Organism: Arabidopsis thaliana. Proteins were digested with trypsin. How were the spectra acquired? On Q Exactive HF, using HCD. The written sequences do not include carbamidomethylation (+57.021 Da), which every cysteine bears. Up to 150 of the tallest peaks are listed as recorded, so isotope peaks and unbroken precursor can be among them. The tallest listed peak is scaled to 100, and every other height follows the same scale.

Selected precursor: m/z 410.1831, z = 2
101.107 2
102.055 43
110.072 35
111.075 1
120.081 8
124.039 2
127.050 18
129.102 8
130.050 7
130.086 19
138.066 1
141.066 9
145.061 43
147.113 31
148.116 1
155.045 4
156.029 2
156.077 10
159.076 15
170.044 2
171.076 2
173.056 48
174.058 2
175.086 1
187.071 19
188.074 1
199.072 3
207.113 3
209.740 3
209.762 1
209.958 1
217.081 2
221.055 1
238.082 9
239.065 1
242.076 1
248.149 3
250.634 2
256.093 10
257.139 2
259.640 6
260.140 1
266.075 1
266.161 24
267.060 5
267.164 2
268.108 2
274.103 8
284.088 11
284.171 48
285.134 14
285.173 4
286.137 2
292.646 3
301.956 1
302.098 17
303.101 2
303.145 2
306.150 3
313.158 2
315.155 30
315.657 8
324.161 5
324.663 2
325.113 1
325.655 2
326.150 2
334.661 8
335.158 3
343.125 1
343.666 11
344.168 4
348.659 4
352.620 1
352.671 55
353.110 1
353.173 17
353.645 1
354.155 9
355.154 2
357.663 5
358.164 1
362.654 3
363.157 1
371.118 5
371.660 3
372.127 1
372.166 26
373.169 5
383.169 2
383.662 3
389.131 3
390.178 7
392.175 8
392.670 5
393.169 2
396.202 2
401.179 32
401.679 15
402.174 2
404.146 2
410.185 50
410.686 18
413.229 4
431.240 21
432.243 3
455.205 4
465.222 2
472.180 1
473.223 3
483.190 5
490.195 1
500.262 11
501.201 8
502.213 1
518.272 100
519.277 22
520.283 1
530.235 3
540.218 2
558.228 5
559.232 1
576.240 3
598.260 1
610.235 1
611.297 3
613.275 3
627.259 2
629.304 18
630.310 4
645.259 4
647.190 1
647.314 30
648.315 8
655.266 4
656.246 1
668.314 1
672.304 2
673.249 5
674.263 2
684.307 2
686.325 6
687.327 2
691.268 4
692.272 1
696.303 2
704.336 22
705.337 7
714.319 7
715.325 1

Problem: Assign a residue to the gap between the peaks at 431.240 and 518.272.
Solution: The separation is 87.032, consistent with serine (S) at residue mass 87.032.

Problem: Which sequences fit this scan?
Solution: {"DGESFHK": "almost certain, 99%"}

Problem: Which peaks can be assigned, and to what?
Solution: 147.113 y1 +K; 284.171 y2 +H; 431.240 y3 +F; 518.272 y4 +S; 259.640 y4 2+; 647.314 y5 +E; 324.161 y5 2+; 704.336 y6 +G; 352.671 y6 2+; 173.056 b2 +DG; 302.098 b3 +E; 389.131 b4 +S; 129.102 y1-H2O; 130.086 y1-NH3; 266.161 y2-H2O; 413.229 y3-H2O; 500.262 y4-H2O; 250.634 y4-H2O 2+; 629.304 y5-H2O; 315.155 y5-H2O 2+; 686.325 y6-H2O; 343.666 y6-H2O 2+; 155.045 b2-H2O; 284.088 b3-H2O; 371.118 b4-H2O; 145.061 a2; 274.103 a3; 401.179 precursor-H2O 2+; 410.185 precursor 2+; 159.076 int(GE-CO); 187.071 int(GE); 199.072 int(ES-H2O); 217.081 int(ES); 257.139 int(FH-CO); 285.134 int(FH); 354.155 int(SFH-H2O); 372.166 int(SFH); 101.107 imm. K; 102.055 imm. E; 110.072 imm. H; 120.081 imm. F; 111.075 imm. H isotope; 148.116 y1 isotope; 174.058 b2 isotope; 188.074 int(GE) isotope; 260.140 y4 2+ isotope; 267.164 y2-H2O isotope; 285.173 y2 isotope; 286.137 int(FH) isotope; 303.101 b3 isotope; 315.657 y5-H2O 2+ isotope; 324.663 y5 2+ isotope; 344.168 y6-H2O 2+ isotope; 353.173 y6 2+ isotope; 373.169 int(SFH) isotope; 401.679 precursor-H2O 2+ isotope; 410.686 precursor 2+ isotope; 432.243 y3 isotope; 519.277 y4 isotope; 520.283 y4 2nd isotope; 630.310 y5-H2O isotope; 648.315 y5 isotope; 687.327 y6-H2O isotope; 705.337 y6 isotope

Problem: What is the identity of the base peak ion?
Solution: The m/z 518.272 peak is y4, meaning the last 4 residues (SFHK), charge 1+.

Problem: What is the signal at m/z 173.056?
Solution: mz=173.056; ion=b2; description=the first 2 residues (DG), charge 1+

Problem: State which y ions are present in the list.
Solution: y1, y2, y3, y4, y5 and y6.